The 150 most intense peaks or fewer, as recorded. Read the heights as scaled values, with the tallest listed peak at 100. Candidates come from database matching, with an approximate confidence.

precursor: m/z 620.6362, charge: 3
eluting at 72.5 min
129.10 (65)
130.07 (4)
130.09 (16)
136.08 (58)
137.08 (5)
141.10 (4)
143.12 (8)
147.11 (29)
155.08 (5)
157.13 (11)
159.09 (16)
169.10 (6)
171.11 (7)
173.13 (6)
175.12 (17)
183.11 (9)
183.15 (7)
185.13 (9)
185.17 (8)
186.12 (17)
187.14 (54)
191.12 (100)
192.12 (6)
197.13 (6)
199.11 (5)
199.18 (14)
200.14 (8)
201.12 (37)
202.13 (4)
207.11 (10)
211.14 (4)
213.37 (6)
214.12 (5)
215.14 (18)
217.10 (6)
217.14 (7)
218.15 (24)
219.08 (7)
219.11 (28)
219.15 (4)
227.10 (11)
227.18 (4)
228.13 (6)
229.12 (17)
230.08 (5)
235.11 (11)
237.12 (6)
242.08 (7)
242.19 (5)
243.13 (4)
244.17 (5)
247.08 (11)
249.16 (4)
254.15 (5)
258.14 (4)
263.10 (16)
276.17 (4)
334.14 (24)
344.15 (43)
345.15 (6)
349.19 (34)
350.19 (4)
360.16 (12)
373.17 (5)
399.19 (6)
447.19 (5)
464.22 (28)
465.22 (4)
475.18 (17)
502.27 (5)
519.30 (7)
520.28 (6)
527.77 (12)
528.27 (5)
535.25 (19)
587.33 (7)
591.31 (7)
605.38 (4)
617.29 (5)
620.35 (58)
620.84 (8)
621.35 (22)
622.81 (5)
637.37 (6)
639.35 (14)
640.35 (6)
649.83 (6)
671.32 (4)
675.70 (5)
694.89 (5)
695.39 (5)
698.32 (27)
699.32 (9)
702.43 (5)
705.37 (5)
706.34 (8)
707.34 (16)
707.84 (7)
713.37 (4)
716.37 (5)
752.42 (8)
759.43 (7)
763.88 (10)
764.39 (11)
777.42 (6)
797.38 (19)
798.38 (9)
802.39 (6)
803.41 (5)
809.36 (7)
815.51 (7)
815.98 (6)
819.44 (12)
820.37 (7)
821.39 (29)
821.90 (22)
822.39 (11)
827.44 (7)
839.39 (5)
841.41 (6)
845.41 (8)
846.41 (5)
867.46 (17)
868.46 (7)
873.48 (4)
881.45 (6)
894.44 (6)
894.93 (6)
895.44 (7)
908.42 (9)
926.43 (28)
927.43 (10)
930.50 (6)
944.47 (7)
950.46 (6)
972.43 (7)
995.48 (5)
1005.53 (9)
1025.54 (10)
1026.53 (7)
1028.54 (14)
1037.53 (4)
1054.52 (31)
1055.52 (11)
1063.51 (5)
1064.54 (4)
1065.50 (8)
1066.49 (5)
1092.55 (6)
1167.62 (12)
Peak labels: 147.11 y1 +K | 218.15 y2 +A | 349.19 y3 +M | 464.22 y4 +N(+0.98) | 535.25 y5 +A | 698.32 y6 +Y | 797.38 y7 +V | 926.43 y8 +E | 1054.52 y9 +K | 527.77 y9^2 | 1167.62 y10 +I | 649.83 y11^2 +M | 707.34 y12^2 +D | 763.88 y13^2 +I | 821.39 y14^2 +D | 894.93 y15^2 +F | 219.11 b2 +AF | 334.14 b3 +D | 1063.51 b9 | 129.10 y1-H2O | 130.09 y1-NH3 | 200.14 y2-H2O | 201.12 y2-NH3 | 447.19 y4-NH3 | 908.42 y8-H2O | 191.12 a2 | 207.11 int(YA-CO) | 219.08 int(DM-CO) | 229.12 int(DI) | 235.11 int(YA) | 242.19 int(IK) | 247.08 int(DM) | 258.14 int(KE) | 263.10 int(FD) | 344.15 int(DID) | 360.16 int(IDM) | 475.18 int(DIDM) | 502.27 int(MIKE) | 136.08 immonium Y | 137.08 immonium Y+i | 192.12 a2+i | 202.13 y2-NH3+i | 345.15 int(DID)+i | 350.19 y3+i | 465.22 y4+i | 528.27 y9^2+i | 699.32 y6+i | 707.84 y12^2+i | 764.39 y13^2+i | 798.38 y7+i | 821.90 y14^2+i | 895.44 y15^2+i | 927.43 y8+i | 1055.52 y9+i
Candidate peptides:
* AFDIDMIKEVYAN(+0.98)MAK (confidence 99%)
Modifications: deamidation on N13 | Mass error: +1.2 ppm | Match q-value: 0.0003 | Residues the ladder does not order: none

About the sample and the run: Sample species: Maribacter sp. MAR_2009_72. Experimental condition: strain: MAR_2009_72 (DSM 29384); material: cells; medium: HaHa_100V with 0.3 g/L casamino acids; treatment: galactose; dose: 2 g/L; time: harvest at OD600 0.25. Peptides were generated by digestion with trypsin. How were the spectra acquired? On Q Exactive HF, using HCD.